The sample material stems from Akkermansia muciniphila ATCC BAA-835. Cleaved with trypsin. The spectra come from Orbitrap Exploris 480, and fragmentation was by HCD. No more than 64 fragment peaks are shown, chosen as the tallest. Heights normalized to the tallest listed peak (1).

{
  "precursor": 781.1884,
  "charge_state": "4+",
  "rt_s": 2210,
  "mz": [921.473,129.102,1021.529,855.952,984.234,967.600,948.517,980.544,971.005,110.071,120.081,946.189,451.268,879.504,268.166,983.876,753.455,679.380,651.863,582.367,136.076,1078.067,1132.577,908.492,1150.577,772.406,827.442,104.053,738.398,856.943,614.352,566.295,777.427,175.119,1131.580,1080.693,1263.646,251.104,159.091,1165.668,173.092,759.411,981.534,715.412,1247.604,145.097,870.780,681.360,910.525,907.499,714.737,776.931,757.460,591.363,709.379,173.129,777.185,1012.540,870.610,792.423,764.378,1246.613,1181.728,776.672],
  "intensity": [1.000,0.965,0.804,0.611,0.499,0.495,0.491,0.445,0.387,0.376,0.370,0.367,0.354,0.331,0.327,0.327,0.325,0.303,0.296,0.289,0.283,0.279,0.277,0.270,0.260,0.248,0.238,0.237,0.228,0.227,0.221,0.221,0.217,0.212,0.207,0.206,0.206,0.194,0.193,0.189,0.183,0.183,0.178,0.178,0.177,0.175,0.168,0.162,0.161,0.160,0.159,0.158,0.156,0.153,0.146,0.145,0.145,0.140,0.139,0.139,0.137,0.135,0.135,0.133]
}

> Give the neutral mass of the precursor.
By the relation M = (m/z − 1.00728) × 4, M is 3120.724 Da.

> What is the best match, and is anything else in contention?
ATLITRTPIITVMGHVDHGKTSLLDYIR (confidence 99%)

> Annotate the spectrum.
104.053 -> imm. M, 110.071 -> imm. H, 136.076 -> imm. Y, 145.097 -> a2, 173.092 -> b2, 175.119 -> y1, 268.166 -> b3-H2O, 451.268 -> y3, 566.295 -> y4, 582.367 -> b11-H2O++, 591.363 -> b11++, 651.863 -> y11++, 679.380 -> y5, 681.360 -> y18+++, 709.379 -> y12++, 714.737 -> b20+++, 757.460 -> b7, 776.931 -> parent-NH3++++, 777.185 -> parent-NH3++++ isotope, 777.427 -> b22+++, 827.442 -> y14++, 855.952 -> y15++, 879.504 -> y7, 908.492 -> y24+++, 921.473 -> y16++, 946.189 -> y25+++, 967.600 -> b9, 971.005 -> y17++, 980.544 -> y8, 983.876 -> y26+++, 1021.529 -> y18++, 1078.067 -> y19++, 1080.693 -> b10, 1165.668 -> y10, 1181.728 -> b11

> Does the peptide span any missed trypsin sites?
The sequence shows 2: after R6 and K20.